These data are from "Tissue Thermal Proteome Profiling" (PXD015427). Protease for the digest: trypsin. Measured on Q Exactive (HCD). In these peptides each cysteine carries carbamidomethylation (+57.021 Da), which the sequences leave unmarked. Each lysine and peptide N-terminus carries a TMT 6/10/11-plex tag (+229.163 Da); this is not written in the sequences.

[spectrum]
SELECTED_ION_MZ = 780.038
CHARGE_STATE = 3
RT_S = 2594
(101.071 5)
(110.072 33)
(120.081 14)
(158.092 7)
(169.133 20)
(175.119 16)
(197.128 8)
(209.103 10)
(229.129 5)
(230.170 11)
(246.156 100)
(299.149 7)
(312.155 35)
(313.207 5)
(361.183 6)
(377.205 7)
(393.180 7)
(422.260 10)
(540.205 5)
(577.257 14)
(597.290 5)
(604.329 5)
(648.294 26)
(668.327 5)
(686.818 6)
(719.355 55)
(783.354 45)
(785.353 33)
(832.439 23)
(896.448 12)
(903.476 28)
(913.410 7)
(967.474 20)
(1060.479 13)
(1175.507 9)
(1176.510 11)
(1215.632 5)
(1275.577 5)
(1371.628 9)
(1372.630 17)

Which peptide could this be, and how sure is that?
M(ox)YGADLAPVDFQHASEDAR (firm, 99%)

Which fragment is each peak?
imm(Q) 101.071
imm(H) 110.072
imm(F) 120.081
y1-17 158.092
int. PV-28 169.133
y1 175.119
int. PV 197.128
int. HA 209.103
y2-17 229.129
cleaved tag 230.170
y2 246.156
int. PVD 312.155
y3 361.183
b1 377.205
y7^2 393.180
y5 577.257
b3 597.290
b4-64 604.329
y6 648.294
b4 668.327
b5-64 719.355
b5 783.354
y7 785.353
b6-64 832.439
b7-64 903.476
y8 913.410
b7 967.474
y9 1060.479
y10 1175.507
y10 13C 1176.510
y12 1371.628

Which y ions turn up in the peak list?
y1, y2, y3, y5, y6, y7, y8, y9, y10 and y12.

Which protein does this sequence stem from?
Leukocyte elastase inhibitor A (Serpinb1a, Q4G075), residues 111 to 129; it is shared, with other genes numbering 2.